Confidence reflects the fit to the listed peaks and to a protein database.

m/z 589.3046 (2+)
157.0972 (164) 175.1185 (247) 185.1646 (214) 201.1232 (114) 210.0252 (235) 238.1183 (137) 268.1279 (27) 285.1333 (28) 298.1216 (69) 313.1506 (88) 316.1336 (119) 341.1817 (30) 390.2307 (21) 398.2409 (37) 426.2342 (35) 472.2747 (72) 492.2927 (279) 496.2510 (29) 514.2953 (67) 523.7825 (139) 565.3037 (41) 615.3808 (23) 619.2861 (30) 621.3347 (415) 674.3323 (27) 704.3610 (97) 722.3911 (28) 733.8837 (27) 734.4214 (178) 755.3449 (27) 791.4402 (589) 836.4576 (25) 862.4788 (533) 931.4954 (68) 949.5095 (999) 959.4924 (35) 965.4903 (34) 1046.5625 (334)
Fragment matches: y1+ = 175.1185, y4+ = 492.2927, y5+ = 621.3347, y6+ = 734.4214, y7+ = 791.4402, y8+ = 862.4788, y9+ = 949.5095, y10+ = 1046.5625, y10++ = 523.7825, b3+ = 316.1336, y9-H2O+ = 931.4954, b3-H2O+ = 298.1216, internal PSAG = 313.1506, internal PSAGI = 426.2342
Potential peptides: {"MPSAGIEFVAR": "firm"}
Molecular formula: C52H84N14O15S | Calculated mass: 1176.5961 Da | Error: -1.3 ppm | Backbone bonds with an ion: 8 of 10 | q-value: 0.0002 | Measured neutral mass: 1176.595 Da | Stretches of unproven order: F8-A10

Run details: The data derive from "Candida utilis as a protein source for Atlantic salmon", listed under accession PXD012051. In terms of species, the sample is from Salmo salar. Sample conditions: material: blood plasma. The protein sample was treated with trypsin for digestion. Measurements were performed with Q Exactive as the instrument.